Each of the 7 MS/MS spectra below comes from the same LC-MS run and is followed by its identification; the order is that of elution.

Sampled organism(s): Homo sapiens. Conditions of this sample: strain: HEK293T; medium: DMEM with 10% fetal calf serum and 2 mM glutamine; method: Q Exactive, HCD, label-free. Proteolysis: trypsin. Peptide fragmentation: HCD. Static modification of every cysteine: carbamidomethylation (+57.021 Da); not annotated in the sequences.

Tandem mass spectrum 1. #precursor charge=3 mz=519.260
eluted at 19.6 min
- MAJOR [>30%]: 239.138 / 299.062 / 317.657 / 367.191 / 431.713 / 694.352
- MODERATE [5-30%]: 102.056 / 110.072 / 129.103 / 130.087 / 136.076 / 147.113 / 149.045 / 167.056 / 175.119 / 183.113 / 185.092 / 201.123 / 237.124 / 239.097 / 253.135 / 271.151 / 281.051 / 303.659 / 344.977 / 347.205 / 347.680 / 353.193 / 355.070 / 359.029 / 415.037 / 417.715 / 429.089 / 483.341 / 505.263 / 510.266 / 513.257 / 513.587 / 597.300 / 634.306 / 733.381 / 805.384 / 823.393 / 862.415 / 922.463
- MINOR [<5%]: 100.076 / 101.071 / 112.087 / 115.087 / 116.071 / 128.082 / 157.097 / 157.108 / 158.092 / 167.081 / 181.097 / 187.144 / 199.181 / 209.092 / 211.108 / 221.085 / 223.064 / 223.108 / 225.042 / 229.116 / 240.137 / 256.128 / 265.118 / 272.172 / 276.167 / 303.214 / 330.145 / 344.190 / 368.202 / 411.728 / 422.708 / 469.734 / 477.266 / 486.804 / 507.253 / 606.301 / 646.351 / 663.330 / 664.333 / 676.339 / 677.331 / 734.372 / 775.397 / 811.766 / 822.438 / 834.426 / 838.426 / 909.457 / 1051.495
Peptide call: RNPHEVQ(deam)PSYATR (0.99)
Modified residues: deamidation on Q7; Monoisotopic mass: 1554.7539 Da; Protein match: Prolyl hydroxylase EGLN3 (EGLN3, Q9H6Z9)
Identified fragments: 102.056 [imm E] | 110.072 [imm H] | 112.087 [imm R-NH3] | 136.076 [imm Y] | 157.097 [internal PS-CO] | 157.108 [y1-H2O] | 158.092 [y1-NH3] | 167.081 [internal PS-H2O] | 175.119 [y1] | 185.092 [internal PS] | 253.135 [b4^2] | 271.151 [b2] | 276.167 [y2] | 317.657 [b5^2] | 347.205 [y3] | 347.680 [y6^2] | 367.191 [b6^2] | 368.202 [b3] | 422.708 [b7-H2O^2] | 431.713 [b7^2] | 477.266 [a4] | 505.263 [b4] | 510.266 [y4] | 513.257 [p-H2O^3] | 513.587 [p-NH3^3] | 597.300 [y5] | 634.306 [b5] | 676.339 [y6-H2O] | 677.331 [y6-NH3] | 694.352 [y6] | 733.381 [b6] | 805.384 [y7-H2O] | 823.393 [y7] | 834.426 [a7] | 862.415 [b7] | 922.463 [y8]

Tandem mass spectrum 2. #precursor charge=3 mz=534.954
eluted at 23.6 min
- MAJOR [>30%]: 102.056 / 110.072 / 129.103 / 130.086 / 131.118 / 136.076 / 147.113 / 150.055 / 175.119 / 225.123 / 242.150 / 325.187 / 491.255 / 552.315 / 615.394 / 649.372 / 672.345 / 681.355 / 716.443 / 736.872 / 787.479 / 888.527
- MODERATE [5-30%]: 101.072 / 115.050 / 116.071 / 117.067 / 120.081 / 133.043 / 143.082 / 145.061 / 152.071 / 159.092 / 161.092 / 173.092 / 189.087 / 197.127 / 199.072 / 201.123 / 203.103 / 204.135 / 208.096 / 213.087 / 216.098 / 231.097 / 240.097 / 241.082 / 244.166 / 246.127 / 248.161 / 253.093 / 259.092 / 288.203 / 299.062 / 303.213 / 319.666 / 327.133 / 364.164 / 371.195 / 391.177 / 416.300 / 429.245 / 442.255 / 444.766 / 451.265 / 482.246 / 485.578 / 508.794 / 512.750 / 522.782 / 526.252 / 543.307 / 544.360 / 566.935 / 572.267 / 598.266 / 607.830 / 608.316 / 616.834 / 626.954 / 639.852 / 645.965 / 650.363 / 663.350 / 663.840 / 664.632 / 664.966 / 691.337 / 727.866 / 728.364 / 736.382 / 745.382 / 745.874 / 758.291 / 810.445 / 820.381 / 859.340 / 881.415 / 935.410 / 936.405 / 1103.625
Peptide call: LQEESQTATAQLRK (0.99)
Modified residues: none; Monoisotopic mass: 1601.8373 Da; Protein match: Signal-induced proliferation-associated 1-like protein 2 (SIPA1L2, Q9P2F8)
Identified fragments: 101.072 [imm Q] | 102.056 [imm E] | 129.103 [y1-H2O] | 130.086 [y1-NH3] | 147.113 [y1] | 225.123 [b2-NH3] | 242.150 [b2] | 303.213 [y2] | 371.195 [b3] | 416.300 [y3] | 444.766 [y8^2] | 508.794 [y9^2] | 543.307 [y10-H2O^2] | 544.360 [y4] | 552.315 [y10^2] | 607.830 [y11-H2O^2] | 608.316 [y11-NH3^2] | 615.394 [y5] | 616.834 [y11^2] | 672.345 [y12-H2O^2] | 681.355 [y12^2] | 716.443 [y6] | 736.382 [y13-H2O^2] | 736.872 [y13-NH3^2] | 745.382 [y13^2] | 787.479 [y7] | 888.527 [y8] | 1103.625 [y10]

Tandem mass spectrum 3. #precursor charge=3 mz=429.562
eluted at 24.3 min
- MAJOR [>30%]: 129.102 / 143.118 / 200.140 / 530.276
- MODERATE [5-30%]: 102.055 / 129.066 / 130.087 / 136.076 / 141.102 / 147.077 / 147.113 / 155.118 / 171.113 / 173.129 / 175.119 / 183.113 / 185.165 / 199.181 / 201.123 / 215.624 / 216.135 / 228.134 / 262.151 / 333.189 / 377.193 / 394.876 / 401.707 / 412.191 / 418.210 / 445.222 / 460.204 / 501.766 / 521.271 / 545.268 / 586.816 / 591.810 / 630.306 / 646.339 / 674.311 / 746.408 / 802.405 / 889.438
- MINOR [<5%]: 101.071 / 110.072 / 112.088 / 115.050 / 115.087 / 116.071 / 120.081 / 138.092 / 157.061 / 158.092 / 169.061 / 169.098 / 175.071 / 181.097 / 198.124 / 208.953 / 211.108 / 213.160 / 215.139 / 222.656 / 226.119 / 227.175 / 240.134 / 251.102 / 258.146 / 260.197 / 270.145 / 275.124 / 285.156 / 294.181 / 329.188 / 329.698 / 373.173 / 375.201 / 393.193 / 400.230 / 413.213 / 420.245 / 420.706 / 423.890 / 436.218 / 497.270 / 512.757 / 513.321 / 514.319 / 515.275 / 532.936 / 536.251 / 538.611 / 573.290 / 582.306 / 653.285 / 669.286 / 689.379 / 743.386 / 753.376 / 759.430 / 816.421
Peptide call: NLGLSKEDPASR (0.99)
Modified residues: none; Monoisotopic mass: 1285.6626 Da; Protein match: Endosome-associated-trafficking regulator 1 (ENTR1, Q96C92)
Identified fragments: 102.055 [imm E] | 112.088 [imm R-NH3] | 141.102 [internal PA-CO] | 143.118 [internal LG-CO] | 158.092 [y1-NH3] | 169.098 [internal PA] | 171.113 [internal LG] | 173.129 [internal LS-CO] | 175.119 [y1] | 183.113 [internal LS-H2O] | 198.124 [internal SK-H2O] | 200.140 [a2] | 201.123 [internal LS] | 211.108 [b2-NH3] | 215.624 [y4^2] | 216.135 [internal SK] | 228.134 [b2] | 240.134 [internal KE-H2O] | 258.146 [internal KE] | 262.151 [y2] | 285.156 [b3] | 333.189 [y3] | 373.173 [internal KED] | 393.193 [y7-NH3^2] | 401.707 [y7^2] | 413.213 [y4-NH3] | 420.706 [b8-NH3^2] | 423.890 [p-NH3^3] | 436.218 [y8-H2O^2] | 445.222 [y8^2] | 460.204 [internal SKED] | 501.766 [y9^2] | 521.271 [y10-H2O^2] | 530.276 [y10^2] | 545.268 [y5] | 586.816 [y11^2] | 674.311 [y6] | 802.405 [y7] | 889.438 [y8]

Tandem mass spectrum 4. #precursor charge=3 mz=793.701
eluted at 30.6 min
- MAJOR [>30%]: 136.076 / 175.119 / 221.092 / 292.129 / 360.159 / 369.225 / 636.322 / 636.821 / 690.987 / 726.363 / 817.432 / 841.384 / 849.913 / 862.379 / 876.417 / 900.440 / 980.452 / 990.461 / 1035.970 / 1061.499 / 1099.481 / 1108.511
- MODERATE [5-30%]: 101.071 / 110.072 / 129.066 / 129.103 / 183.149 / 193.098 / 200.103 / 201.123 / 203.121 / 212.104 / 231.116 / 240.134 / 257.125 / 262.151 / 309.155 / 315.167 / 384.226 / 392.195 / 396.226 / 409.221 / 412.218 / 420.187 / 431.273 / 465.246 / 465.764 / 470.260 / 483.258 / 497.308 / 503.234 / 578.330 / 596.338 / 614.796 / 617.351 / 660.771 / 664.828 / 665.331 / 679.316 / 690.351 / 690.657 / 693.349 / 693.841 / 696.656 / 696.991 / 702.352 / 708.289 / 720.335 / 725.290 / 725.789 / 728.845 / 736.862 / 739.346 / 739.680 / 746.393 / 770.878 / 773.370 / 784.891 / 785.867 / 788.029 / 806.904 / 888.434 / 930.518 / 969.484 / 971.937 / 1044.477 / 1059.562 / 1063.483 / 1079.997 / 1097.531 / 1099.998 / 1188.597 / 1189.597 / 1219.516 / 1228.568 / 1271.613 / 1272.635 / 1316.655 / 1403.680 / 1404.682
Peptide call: YGAQCTSAHSQEELAEWQKR (0.99)
Modified residues: only the fixed ones; Monoisotopic mass: 2378.0710 Da; Protein match: Probable helicase with zinc finger domain (HELZ, P42694)
Identified fragments: 101.071 [imm Q] | 110.072 [imm H] | 129.066 [internal GA] | 136.076 [imm Y] | 175.119 [y1] | 193.098 [a2] | 200.103 [internal AQ] | 221.092 [b2] | 257.125 [internal GAQ] | 292.129 [b3] | 392.195 [a4] | 409.221 [y6^2] | 420.187 [b4] | 431.273 [y3] | 465.764 [y7^2] | 617.351 [y4] | 660.771 [b12^2] | 693.349 [y11-H2O^2] | 693.841 [y11-NH3^2] | 696.656 [y17^3] | 696.991 [y17^3 13C] | 702.352 [y11^2] | 720.335 [y18^3] | 725.290 [b13^2] | 725.789 [b13^2 13C] | 739.346 [y19^3] | 746.393 [y5] | 770.878 [y12^2] | 788.029 [p-NH3^3] | 817.432 [y6] | 849.913 [y14^2] | 900.440 [y15^2] | 930.518 [y7] | 971.937 [y16-NH3^2] | 980.452 [y16^2] | 1035.970 [y17-NH3^2] | 1044.477 [y17^2] | 1059.562 [y8] | 1079.997 [y18^2] | 1099.998 [y19-NH3^2] | 1108.511 [y19^2] | 1188.597 [y9] | 1189.597 [y9 13C] | 1316.655 [y10] | 1403.680 [y11] | 1404.682 [y11 13C]

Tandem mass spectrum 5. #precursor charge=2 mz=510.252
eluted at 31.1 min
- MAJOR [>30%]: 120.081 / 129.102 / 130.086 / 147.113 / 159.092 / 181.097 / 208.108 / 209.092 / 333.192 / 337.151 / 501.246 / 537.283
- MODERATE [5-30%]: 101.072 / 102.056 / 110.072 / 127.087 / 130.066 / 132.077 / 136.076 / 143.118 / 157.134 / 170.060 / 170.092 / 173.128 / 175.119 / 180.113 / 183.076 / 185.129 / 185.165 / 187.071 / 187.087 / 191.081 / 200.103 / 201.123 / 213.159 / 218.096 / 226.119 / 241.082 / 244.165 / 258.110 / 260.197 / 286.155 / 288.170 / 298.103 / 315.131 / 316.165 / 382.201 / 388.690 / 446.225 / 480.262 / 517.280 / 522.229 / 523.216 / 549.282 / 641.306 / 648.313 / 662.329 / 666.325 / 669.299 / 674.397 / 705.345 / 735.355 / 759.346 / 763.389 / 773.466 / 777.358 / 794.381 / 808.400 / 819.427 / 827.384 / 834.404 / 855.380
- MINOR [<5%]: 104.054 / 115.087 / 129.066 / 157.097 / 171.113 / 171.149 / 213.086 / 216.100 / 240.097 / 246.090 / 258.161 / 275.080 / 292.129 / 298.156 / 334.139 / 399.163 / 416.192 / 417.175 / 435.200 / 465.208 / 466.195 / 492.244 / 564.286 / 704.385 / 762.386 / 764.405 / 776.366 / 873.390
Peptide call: QPQEGFWK (0.99)
Modified residues: none; Monoisotopic mass: 1018.4872 Da; Protein match: Serine-rich coiled-coil domain-containing protein 2 (CCSER2, Q9H7U1)
Identified fragments: 101.072 [a1] | 102.056 [imm E] | 120.081 [imm F] | 129.102 [y1-H2O] | 130.086 [y1-NH3] | 147.113 [y1] | 159.092 [imm W] | 187.071 [internal EG] | 208.108 [b2-H2O] | 209.092 [b2-NH3] | 226.119 [b2] | 240.097 [internal QE-H2O] | 258.110 [internal QE] | 315.131 [internal QEG] | 316.165 [y2-NH3] | 333.192 [y2] | 334.139 [internal EGF] | 337.151 [b3-NH3] | 388.690 [y6-H2O^2] | 446.225 [y7^2] | 465.208 [b4-H2O] | 466.195 [b4-NH3] | 480.262 [y3] | 501.246 [p-H2O^2] | 522.229 [b5-H2O] | 523.216 [b5-NH3] | 537.283 [y4] | 648.313 [y5-H2O] | 666.325 [y5] | 669.299 [b6-H2O] | 776.366 [y6-H2O] | 777.358 [y6-NH3] | 794.381 [y6] | 855.380 [b7-H2O] | 873.390 [b7]

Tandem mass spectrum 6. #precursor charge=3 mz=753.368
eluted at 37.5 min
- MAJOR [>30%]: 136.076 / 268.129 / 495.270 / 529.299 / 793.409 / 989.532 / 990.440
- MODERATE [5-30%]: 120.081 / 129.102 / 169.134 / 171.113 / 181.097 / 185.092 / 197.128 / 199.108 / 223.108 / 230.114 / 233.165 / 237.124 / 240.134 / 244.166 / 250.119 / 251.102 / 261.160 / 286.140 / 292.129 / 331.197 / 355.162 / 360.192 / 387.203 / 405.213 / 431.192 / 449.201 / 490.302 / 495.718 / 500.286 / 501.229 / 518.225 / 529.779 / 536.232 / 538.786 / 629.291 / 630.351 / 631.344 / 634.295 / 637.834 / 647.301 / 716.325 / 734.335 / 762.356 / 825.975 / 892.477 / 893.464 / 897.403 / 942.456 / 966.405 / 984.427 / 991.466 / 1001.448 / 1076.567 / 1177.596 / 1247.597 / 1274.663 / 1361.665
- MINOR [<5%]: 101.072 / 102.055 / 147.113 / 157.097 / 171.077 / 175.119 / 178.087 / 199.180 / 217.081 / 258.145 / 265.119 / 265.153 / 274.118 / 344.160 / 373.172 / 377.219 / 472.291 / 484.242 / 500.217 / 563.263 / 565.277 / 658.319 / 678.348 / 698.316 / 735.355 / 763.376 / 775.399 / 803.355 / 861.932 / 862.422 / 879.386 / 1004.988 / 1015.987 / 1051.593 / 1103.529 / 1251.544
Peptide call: YSPTSPTYSPTSPVYTPTSPK (0.99)
Modified residues: none; Monoisotopic mass: 2257.0790 Da; Protein match: DNA-directed RNA polymerase II subunit RPB1 (POLR2A, P24928)
Identified fragments: 129.102 [y1-H2O] | 136.076 [imm Y] | 147.113 [y1] | 157.097 [y3-H2O^2] | 169.134 [internal PV-CO] | 171.113 [internal PT-CO] | 181.097 [internal PT-H2O] | 185.092 [internal SP] | 197.128 [internal PV] | 199.108 [internal PT] | 223.108 [a2] | 237.124 [internal TY-CO] | 244.166 [y2] | 251.102 [b2] | 265.119 [internal TY] | 265.153 [y5^2] | 268.129 [internal SPT-H2O] | 286.140 [internal SPT] | 331.197 [y3] | 360.192 [internal PVY] | 373.172 [internal SPTS] | 431.192 [b4-H2O] | 449.201 [b4] | 484.242 [internal PTSPT] | 495.270 [y9^2] | 518.225 [b5-H2O] | 529.299 [y5] | 529.779 [y10-H2O^2] | 536.232 [b5] | 538.786 [y10^2] | 630.351 [y6] | 637.834 [y12^2] | 647.301 [internal PTSPTY] | 716.325 [b7-H2O] | 734.335 [b7] | 775.399 [y7-H2O] | 793.409 [y7] | 861.932 [y16^2] | 879.386 [b8-H2O] | 892.477 [y8] | 897.403 [b8] | 984.427 [b9] | 989.532 [y9] | 1076.567 [y10] | 1177.596 [y11] | 1251.544 [b12-H2O] | 1274.663 [y12]

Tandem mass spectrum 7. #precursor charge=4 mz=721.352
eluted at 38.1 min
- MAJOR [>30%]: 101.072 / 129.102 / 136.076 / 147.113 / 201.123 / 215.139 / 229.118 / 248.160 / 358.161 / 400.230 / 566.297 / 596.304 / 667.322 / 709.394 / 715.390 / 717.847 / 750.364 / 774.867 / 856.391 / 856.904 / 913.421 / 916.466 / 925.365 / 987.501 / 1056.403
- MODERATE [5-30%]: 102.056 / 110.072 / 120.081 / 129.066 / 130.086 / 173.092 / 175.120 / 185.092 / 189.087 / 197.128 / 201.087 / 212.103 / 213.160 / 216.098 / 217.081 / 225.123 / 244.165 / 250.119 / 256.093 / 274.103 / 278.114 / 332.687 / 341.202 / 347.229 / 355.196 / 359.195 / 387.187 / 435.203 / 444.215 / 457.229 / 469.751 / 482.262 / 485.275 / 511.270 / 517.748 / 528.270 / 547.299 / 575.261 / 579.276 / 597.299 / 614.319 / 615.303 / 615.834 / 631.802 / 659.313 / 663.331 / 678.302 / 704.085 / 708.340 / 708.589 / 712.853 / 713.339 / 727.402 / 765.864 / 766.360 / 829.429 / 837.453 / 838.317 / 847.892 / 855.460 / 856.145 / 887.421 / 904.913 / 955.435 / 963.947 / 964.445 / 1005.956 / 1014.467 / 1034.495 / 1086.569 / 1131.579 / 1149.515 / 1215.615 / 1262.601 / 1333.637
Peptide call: ELKENIQTTNYNTALDFHSNSDVTK (0.99)
Modified residues: none; Monoisotopic mass: 2881.3730 Da; Protein match: Outer kinetochore KNL1 complex subunit KNL1 (KNL1, Q8NG31)
Identified fragments: 101.072 [imm Q] | 102.056 [a1] | 110.072 [imm H] | 120.081 [imm F] | 129.102 [y1-H2O] | 130.086 [y1-NH3] | 136.076 [imm Y] | 147.113 [y1] | 173.092 [internal TA] | 201.123 [internal VT] | 215.139 [a2] | 216.098 [internal TN] | 225.123 [b2-H2O] | 229.118 [internal LD] | 248.160 [y2] | 250.119 [internal NY-CO] | 278.114 [internal NY] | 347.229 [y3] | 355.196 [b6-H2O^2] | 444.215 [y8^2] | 469.751 [b8-H2O^2] | 482.262 [b4-H2O] | 485.275 [internal LKEN] | 517.748 [y9^2] | 575.261 [y10^2] | 596.304 [b5-H2O] | 614.319 [b5] | 631.802 [y11^2] | 663.331 [y6] | 667.322 [y12^2] | 709.394 [b6-H2O] | 717.847 [y13^2] | 727.402 [b6] | 750.364 [y7] | 765.864 [y14-H2O^2] | 766.360 [y14-H2O^2 13C] | 774.867 [y14^2] | 837.453 [b7-H2O] | 847.892 [y15-NH3^2] | 855.460 [b7] | 887.421 [y8] | 904.913 [y16-NH3^2] | 913.421 [y16^2] | 955.435 [y17-NH3^2] | 963.947 [y17^2] | 964.445 [y17^2 13C] | 1005.956 [y18-NH3^2] | 1014.467 [y18^2] | 1034.495 [y9] | 1149.515 [y10] | 1262.601 [y11] | 1333.637 [y12]